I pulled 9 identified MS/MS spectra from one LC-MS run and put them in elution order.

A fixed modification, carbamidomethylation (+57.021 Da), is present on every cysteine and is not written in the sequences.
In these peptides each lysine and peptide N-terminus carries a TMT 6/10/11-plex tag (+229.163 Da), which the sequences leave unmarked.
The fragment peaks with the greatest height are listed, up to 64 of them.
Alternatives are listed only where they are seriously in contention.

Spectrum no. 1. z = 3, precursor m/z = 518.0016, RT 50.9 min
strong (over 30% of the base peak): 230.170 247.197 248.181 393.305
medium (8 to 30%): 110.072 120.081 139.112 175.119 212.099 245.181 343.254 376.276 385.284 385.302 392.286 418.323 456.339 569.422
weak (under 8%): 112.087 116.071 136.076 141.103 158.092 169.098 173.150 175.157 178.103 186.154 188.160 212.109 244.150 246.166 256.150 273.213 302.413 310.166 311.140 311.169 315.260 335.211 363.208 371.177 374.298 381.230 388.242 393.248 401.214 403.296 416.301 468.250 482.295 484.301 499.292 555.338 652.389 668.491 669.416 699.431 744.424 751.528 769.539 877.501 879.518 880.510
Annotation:
112.087: R-17 immonium
158.092: y1-17
175.119: y1
230.170: cleaved tag
315.260: a1
335.211: y6^2
343.254: b1
388.242: y3
456.339: b2
484.301: y4-17
555.338: y5-17
569.422: b3
652.389: y6-17
668.491: b4
669.416: y6
751.528: b5-18
769.539: b5
ID: LLIVTNPAIGRR (0.99)
Mods: only the fixed ones
Calculated mass: 1550.9823 Da
Precursor error: +0.4 ppm
Precursor neutral mass: 1550.983 Da

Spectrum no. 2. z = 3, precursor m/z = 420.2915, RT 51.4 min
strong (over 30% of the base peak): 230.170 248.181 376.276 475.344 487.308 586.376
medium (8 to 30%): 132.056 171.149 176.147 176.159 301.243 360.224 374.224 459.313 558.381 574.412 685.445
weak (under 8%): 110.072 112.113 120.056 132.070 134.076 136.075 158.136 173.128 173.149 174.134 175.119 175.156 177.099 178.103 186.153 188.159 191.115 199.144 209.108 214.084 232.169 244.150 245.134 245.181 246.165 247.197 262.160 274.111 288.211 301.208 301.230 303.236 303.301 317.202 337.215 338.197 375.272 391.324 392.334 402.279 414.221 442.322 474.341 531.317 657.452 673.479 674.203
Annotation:
171.149: int(VV-28)
199.144: int(VV)
230.170: cleaved tag
317.202: b1
374.224: b2
376.276: y1
459.313: a3
475.344: y2
487.308: b3
558.381: a4
574.412: y3
586.376: b4
657.452: a5
673.479: y4
685.445: b5
ID: SGIVVVVK (0.99)
Mods: only the fixed ones
Calculated mass: 1257.8426 Da
Precursor error: +8.0 ppm
Precursor neutral mass: 1257.853 Da

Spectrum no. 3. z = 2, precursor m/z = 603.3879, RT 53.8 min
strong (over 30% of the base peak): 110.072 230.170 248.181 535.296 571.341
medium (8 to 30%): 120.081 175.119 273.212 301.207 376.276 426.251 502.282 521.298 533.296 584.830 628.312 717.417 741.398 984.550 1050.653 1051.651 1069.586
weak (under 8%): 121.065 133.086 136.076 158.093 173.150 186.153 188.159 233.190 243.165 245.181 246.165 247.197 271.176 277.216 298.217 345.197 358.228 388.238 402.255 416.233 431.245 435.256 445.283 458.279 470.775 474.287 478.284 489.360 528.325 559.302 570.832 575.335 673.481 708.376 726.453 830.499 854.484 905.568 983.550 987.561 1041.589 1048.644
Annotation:
230.170: cleaved tag
273.212: a1
301.207: b1
376.276: y1
402.255: b2
489.360: y2
533.296: b3
673.481: y4
717.417: b5
830.499: b6
905.568: y6
ID: ATMALLK (0.90)
Mods: only the fixed ones
Calculated mass: 1204.7619 Da
Precursor error: -0.5 ppm
Precursor neutral mass: 1204.761 Da

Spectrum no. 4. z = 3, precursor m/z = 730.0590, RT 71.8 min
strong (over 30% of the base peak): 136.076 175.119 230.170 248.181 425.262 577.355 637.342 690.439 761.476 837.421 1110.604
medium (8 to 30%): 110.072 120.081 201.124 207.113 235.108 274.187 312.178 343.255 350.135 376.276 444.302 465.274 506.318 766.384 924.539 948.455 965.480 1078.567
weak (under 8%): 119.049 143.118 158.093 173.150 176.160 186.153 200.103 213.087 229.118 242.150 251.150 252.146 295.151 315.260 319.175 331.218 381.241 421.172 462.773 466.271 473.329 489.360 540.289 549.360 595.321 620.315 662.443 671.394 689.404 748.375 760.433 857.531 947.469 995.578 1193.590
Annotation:
110.072: H immonium
136.076: Y immonium
158.093: y1-17
175.119: y1
200.103: int(QA)
201.124: int(DL-28)
207.113: int(YA-28)
213.087: int(PD)
229.118: int(DL)
230.170: cleaved tag
235.108: int(YA)
242.150: int(LQ)
251.150: int(LH)
295.151: y2-17
312.178: y2
315.260: a1
319.175: y5^2
343.255: b1
350.135: int(YAD)
421.172: int(AYAD)
425.262: y3
506.318: b2
540.289: y4
549.360: a3
577.355: b3
620.315: y5-17
637.342: y5
662.443: a4
690.439: b4
748.375: y6-18
761.476: b5
766.384: y6
837.421: y7
924.539: b6
947.469: y8-18
948.455: y8-17
965.480: y8
995.578: b7
1078.567: y9
1110.604: b8
1193.590: y10
ID: LYAIAYADLQAEPDLHR (0.99)
Mods: only the fixed ones
Calculated mass: 2187.1527 Da
Precursor error: +1.1 ppm
Precursor neutral mass: 2187.155 Da

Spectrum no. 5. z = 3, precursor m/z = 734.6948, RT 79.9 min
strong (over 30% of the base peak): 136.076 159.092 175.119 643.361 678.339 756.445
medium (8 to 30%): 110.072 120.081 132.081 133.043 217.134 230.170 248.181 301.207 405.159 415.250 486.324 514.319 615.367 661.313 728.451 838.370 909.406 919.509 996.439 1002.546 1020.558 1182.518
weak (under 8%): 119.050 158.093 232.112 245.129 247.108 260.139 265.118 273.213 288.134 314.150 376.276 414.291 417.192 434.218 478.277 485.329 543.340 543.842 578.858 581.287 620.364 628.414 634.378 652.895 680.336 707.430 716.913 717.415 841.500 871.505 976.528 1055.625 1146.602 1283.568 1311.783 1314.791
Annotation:
120.081: F immonium
133.043: C(cam) immonium
136.076: Y immonium
158.093: y1-17
159.092: W immonium
175.119: y1
217.134: int(PF-28)
230.170: cleaved tag
245.129: int(PF)
247.108: int(YT-18)
260.139: int(TW-28)
265.118: int(YT)
273.213: a1
288.134: int(TW)
301.207: b1
405.159: int(CPF)
415.250: b2
417.192: y3-17
434.218: y3
486.324: a3
514.319: b3
581.287: y4
615.367: a4
643.361: b4
661.313: y5-17
678.339: y5
728.451: a5
756.445: b5
838.370: y6
909.406: y7
919.509: b6
996.439: y8
1002.546: b7-18
1020.558: b7
1182.518: y9
1283.568: y10
ID: ANVEIYTWSACPFCVR (0.99)
Mods: only the fixed ones
Calculated mass: 2201.0601 Da
Precursor error: +1.1 ppm
Precursor neutral mass: 2201.063 Da

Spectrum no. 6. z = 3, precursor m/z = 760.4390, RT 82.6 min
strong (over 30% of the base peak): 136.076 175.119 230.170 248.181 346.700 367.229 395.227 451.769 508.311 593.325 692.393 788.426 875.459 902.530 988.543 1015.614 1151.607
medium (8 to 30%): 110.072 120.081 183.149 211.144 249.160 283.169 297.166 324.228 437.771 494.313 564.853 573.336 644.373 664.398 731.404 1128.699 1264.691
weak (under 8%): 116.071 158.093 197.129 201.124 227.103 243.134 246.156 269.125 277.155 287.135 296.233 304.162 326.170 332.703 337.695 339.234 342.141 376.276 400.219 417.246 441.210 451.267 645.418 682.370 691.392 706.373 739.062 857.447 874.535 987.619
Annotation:
110.072: H immonium
136.076: Y immonium
158.093: y1-17
175.119: y1
183.149: int(PL-28)
197.129: int(VP)
201.124: int(IS)
211.144: int(PL)
227.103: int(PE)
230.170: cleaved tag
243.134: int(LE)
249.160: int(LY-28)
277.155: int(LY)
287.135: y2-17
297.166: b3^2
304.162: y2
324.228: int(PLI)
326.170: int(PEV)
337.695: b4-18^2
339.234: a1
346.700: b4^2
367.229: b1
395.227: b5^2
400.219: y3-17
417.246: y3
451.769: b6^2
508.311: b7^2
564.853: b8^2
573.336: y5
593.325: b3
644.373: y6
664.398: a4
692.393: b4
731.404: y7
788.426: y8
857.447: y9-18
874.535: a6
875.459: y9
902.530: b6
987.619: a7
988.543: y10
1015.614: b7
1128.699: b8
1151.607: y11
1264.691: y12
ID: HPEVPLILYISGSAGVLER (0.99)
Mods: only the fixed ones
Calculated mass: 2278.2888 Da
Precursor error: +2.8 ppm
Precursor neutral mass: 2278.295 Da

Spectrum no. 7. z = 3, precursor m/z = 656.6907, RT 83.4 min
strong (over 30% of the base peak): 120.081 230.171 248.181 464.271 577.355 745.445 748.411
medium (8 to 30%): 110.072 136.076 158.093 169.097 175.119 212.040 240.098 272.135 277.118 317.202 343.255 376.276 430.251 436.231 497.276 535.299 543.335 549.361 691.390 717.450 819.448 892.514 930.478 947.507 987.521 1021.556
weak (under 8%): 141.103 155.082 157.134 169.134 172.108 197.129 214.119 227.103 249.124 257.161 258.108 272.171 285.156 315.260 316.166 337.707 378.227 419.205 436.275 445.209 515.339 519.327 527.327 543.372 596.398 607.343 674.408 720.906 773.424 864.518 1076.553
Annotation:
120.081: F immonium
141.103: int(PA-28)
158.093: y1-17
169.097: int(PA)
175.119: y1
214.119: int(GGV)
230.171: cleaved tag
240.098: int(EQ-18)
249.124: int(FE-28)
258.108: int(EQ)
272.135: y2-17
277.118: int(FE)
285.156: int(AGGV)
316.166: int(PAF)
317.202: b1
419.205: y3-17
436.231: y3
436.275: a2
445.209: int(PAFE)
464.271: b2
535.299: y4
549.361: a3
577.355: b3
674.408: b4
691.390: y6
717.450: a5
745.445: b5
748.411: y7
819.448: y8
864.518: a6
892.514: b6
930.478: y9-17
947.507: y9
1021.556: b7
1076.553: y10
ID: SFIPAFEQAGGVVFNR (0.99)
Mods: only the fixed ones
Calculated mass: 1967.0468 Da
Precursor error: +1.8 ppm
Precursor neutral mass: 1967.050 Da

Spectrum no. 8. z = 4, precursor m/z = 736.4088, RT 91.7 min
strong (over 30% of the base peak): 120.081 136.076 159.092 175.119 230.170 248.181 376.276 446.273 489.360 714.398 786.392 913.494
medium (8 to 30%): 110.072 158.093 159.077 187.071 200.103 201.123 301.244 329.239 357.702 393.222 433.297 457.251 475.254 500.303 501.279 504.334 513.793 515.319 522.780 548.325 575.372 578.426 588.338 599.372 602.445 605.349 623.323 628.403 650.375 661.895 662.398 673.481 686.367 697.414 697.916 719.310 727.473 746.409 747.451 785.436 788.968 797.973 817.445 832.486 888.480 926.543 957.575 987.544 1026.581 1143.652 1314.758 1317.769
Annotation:
230.170: cleaved tag
376.276: y1
489.360: y2
500.303: b3
599.372: b4
602.445: y3
673.481: y4
714.398: b5
785.436: b6
913.494: b7
1026.581: b8
ID: GNVVDAQLLAVGEGEADSSDLALIK (0.90)
Mods: only the fixed ones
Calculated mass: 2941.6014 Da
Precursor error: +1.6 ppm
Precursor neutral mass: 2941.606 Da
Probable co-eluting peptide: VWLVLADASLR (2+), giving y1 175.119, y4 446.273, b2 515.319, b3 628.403, b4 727.473, y9 957.575, y10 1143.652

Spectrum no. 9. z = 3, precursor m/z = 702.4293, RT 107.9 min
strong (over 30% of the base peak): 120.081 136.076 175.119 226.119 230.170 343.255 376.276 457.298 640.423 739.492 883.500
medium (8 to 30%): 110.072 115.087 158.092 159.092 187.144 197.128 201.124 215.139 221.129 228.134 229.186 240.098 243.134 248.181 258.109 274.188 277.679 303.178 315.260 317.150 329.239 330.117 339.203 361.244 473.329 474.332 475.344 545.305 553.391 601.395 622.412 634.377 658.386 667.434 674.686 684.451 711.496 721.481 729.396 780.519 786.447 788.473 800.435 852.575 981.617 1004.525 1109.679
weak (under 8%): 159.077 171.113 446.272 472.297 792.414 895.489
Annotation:
158.092: y1-17
175.119: y1
230.170: cleaved tag
303.178: y2
315.260: a1
339.203: int(QIP)
343.255: b1
545.305: y4
553.391: b3
622.412: b4-18
640.423: b4
658.386: y5
711.496: a5
721.481: b5-18
739.492: b5
786.447: y6
852.575: b6
883.500: y7
981.617: b7
1109.679: b8
ID: LPLSVIEQIPQILEQR (0.90)
Mods: only the fixed ones
Calculated mass: 2104.2459 Da
Precursor error: +9.6 ppm
Precursor neutral mass: 2104.266 Da

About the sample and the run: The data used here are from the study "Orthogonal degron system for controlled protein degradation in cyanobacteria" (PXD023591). Sample from Synechococcus elongatus PCC 7942 = FACHB-805. Sample details: strain: PCC 7942; method: TMT labelling, nanoLC-MS/MS Q Exactive HF-X, HCD DDA; mixed conditions: uninduced, 2 h induced, 4 h induced degron system (3 replicates each). Digest: trypsin.